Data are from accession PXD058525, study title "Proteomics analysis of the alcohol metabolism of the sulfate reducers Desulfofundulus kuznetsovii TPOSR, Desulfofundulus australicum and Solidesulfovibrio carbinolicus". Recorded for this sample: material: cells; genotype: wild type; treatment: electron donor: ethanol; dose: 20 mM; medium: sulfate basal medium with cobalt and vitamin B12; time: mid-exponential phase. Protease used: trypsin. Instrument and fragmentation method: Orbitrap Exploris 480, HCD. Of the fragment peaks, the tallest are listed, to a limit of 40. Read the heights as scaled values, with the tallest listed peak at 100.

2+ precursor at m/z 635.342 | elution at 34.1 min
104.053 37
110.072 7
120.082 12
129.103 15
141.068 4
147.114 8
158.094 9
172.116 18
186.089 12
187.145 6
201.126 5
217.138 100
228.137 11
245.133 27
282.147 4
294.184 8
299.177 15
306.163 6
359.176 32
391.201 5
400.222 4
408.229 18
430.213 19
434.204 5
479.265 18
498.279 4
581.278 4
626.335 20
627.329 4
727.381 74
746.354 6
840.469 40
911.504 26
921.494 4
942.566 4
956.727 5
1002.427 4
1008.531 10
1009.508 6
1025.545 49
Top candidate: MLNAITFANFK
Match confidence: 99%
Modified residues: none | Share of listed intensity explained: 85% | Bond coverage: 9 of 10 | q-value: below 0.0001 | Protein match: ATPase (C3Y92_17605, A0A4P6HRT3) | Position in protein: 1-11 | Neutral mass: 1268.669 Da | Order not shown by the fragments: M1-L2
Matched peaks: 147.114 [y_1] | 294.184 [y_2] | 408.229 [y_3] | 479.265 [y_4] | 626.335 [y_5] | 727.381 [y_6] | 840.469 [y_7] | 911.504 [y_8] | 1025.545 [y_9] | 245.133 [b_2] | 359.176 [b_3] | 430.213 [b_4] | 129.103 [y_1-18] | 391.201 [y_3-17] | 1008.531 [y_9-17] | 627.329 [b_6-17] | 217.138 [a_2] | 158.094 [int NA-28] | 186.089 [int NA] | 228.137 [int LN] | 400.222 [int NAIT] | 434.204 [int TFAN] | 104.053 [Imm-M] | 120.082 [Imm-F]